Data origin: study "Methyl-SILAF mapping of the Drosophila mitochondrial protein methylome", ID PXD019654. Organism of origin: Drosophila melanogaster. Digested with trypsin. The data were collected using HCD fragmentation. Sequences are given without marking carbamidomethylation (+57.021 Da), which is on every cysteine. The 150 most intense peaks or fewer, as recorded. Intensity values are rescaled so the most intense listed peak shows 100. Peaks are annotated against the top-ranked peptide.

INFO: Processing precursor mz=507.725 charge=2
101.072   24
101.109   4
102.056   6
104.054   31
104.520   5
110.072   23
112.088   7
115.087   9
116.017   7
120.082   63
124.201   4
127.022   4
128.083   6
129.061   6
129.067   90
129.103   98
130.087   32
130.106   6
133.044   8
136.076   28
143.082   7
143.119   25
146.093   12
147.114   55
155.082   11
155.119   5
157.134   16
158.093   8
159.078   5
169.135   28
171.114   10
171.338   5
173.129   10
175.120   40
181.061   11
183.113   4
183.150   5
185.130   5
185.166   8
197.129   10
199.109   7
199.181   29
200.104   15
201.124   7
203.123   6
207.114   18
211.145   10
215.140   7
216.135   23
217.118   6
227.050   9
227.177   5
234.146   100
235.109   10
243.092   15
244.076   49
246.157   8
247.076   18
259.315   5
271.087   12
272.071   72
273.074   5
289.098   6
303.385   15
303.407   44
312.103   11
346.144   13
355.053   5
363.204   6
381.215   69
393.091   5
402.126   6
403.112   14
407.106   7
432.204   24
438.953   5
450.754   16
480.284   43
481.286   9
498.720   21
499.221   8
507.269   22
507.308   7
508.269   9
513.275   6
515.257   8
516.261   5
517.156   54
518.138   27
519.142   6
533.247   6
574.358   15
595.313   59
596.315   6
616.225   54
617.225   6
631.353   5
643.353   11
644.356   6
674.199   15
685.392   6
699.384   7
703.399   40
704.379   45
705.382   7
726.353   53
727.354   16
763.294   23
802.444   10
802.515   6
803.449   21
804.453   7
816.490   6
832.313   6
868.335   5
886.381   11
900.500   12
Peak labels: 234.146 -> y2, 129.103 -> y1-H2O, 272.071 -> b2-NH3, 381.215 -> y3, 120.082 -> imm. F, 595.313 -> y5, 147.114 -> y1, 616.225 -> b5-H2O, 517.156 -> b4-H2O, 726.353 -> y6, 480.284 -> y4, 130.087 -> y1-NH3, 104.054 -> imm. M, 518.138 -> b4-NH3, 101.072 -> a1, 216.135 -> y2-H2O, 763.294 -> b6-H2O, 498.720 -> precursor-H2O(2+), 207.114 -> int(FS-CO), 247.076 -> int(MD), 727.354 -> y6 13C, 403.112 -> b3-NH3, 346.144 -> int(MDV), 271.087 -> b2-H2O, 886.381 -> y7, 235.109 -> int(FS), 481.286 -> y4 13C, 133.044 -> imm. C(cam), 499.221 -> precursor-H2O(2+) 13C, 407.106 -> int(CMD), 617.225 -> b5-H2O 13C, 519.142 -> b4-NH3 13C, 217.118 -> y2-NH3, 289.098 -> b2, 130.106 -> y1-H2O 13C, 402.126 -> b3-H2O, 596.315 -> y5 13C, 363.204 -> y3-H2O, 868.335 -> b7, 273.074 -> b2-NH3 13C, 101.109 -> imm. K
Likeliest peptide: QCMDVFSK (confidence 0.99)
Monoisotopic mass: 1013.4310 Da
Bond coverage: 7 of 7
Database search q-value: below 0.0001
Residues whose order the peaks leave open: none